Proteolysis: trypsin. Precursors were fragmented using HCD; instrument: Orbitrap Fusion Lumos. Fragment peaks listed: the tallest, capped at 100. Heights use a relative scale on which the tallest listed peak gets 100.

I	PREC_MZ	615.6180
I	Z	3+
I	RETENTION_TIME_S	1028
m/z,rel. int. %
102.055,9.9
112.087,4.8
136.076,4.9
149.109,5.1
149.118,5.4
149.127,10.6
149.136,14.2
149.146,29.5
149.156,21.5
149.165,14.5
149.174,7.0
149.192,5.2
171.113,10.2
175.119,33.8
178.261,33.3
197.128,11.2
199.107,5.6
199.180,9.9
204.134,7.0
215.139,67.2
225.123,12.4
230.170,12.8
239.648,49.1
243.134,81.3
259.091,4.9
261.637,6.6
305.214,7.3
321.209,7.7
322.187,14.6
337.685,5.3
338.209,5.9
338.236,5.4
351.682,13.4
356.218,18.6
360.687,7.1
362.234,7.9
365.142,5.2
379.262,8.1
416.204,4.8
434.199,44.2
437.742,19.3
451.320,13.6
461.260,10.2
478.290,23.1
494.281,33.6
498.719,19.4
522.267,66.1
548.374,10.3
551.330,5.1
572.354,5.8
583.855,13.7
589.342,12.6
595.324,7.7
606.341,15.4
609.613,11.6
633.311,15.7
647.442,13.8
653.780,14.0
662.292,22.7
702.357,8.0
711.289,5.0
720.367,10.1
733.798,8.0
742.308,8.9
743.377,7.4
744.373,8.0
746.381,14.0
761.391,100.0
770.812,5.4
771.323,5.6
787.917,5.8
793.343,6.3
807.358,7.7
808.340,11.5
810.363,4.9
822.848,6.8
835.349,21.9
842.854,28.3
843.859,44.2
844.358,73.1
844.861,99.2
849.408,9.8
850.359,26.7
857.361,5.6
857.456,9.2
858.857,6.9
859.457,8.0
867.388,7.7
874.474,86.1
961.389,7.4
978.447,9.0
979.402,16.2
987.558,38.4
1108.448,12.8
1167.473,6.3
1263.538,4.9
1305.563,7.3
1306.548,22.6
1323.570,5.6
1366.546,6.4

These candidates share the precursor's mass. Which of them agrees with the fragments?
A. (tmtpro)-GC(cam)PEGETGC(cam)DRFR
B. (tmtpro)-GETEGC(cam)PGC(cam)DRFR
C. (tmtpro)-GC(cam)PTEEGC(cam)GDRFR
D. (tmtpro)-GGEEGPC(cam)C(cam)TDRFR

C; (tmtpro)-GC(cam)PTEEGC(cam)GDRFR. Matched b and y fragment ions: 10 for A, 7 for B, 16 for C and 6 for D.

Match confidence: 99%
Peak assignments: 102.055 -> immonium E, 112.087 -> immonium R-17, 175.119 -> y1, 239.648 -> y3^2, 305.214 -> cleaved tag, 322.187 -> y2, 362.234 -> b1, 434.199 -> y7^2, 461.260 -> y3-17, 478.290 -> y3, 498.719 -> y8^2, 522.267 -> b2, 609.613 -> p-18^3, 633.311 -> y5-17, 653.780 -> y11-17^2, 662.292 -> y11^2, 702.357 -> b4-18, 720.367 -> b4, 733.798 -> y12-17^2, 742.308 -> y12^2, 793.343 -> y6-17, 810.363 -> y6, 849.408 -> b5, 850.359 -> y7-17, 867.388 -> y7, 978.447 -> b6, 979.402 -> y8-17, 1108.448 -> y9-17, 1305.563 -> y11-18, 1306.548 -> y11-17, 1323.570 -> y11